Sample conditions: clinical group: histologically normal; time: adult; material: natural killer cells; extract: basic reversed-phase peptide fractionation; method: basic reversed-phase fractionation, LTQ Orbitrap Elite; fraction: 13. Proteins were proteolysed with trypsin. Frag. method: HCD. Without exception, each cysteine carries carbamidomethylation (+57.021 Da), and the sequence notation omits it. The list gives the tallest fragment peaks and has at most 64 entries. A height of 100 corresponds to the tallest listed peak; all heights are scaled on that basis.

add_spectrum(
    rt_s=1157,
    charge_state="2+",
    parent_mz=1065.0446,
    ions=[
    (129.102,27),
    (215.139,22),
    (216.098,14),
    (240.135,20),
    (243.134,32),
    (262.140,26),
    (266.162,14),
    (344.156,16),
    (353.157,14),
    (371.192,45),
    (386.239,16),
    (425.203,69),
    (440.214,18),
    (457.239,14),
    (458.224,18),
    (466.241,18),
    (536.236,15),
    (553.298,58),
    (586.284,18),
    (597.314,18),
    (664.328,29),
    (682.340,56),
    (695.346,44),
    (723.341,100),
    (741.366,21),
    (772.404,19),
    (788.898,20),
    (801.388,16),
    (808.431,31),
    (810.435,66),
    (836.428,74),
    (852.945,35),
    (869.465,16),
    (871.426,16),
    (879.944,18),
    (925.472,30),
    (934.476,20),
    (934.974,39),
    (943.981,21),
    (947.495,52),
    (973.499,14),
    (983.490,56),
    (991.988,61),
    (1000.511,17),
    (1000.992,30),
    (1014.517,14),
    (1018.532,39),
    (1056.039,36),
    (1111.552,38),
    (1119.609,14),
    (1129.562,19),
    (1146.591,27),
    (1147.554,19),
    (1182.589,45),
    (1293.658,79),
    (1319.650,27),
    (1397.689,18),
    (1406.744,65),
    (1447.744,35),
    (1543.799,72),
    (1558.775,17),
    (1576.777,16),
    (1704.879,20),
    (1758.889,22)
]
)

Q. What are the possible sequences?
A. IEQSQHLFQAHKEKYDK
Reliability: 0.99

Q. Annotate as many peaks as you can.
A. y1-18 129.102, a2 215.139, internal QS 216.098, b2 243.134, y2 262.140, internal HK 266.162, internal QSQ 344.156, internal SQH 353.157, b3 371.192, internal KEK 386.239, y3 425.203, b4-18 440.214, b4 458.224, internal SQHL 466.241, internal EKYD 536.236, y4 553.298, b5 586.284, y5-18 664.328, y5 682.340, a6 695.346, b6 723.341, y12^2 772.404, b13^2 788.898, a7 808.431, y6 810.435, b7 836.428, b14^2 852.945, y14^2 879.944, b15-18^2 925.472, b15^2 934.476, y15-18^2 934.974, y15^2 943.981, y7 947.495, b8 983.490, b16^2 991.988, y8 1018.532, p-18^2 1056.039, b9 1111.552, y9-17 1129.562, y9 1146.591, b10 1182.589, y10 1293.658, b11 1319.650, y11 1406.744, b12 1447.744, y12 1543.799, b13-18 1558.775, b13 1576.777, b14 1704.879, y14 1758.889

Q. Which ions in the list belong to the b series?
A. b2, b3, b4, b5, b6, b7, b8, b9, b10, b11, b12, b13, b14, b15 and b16.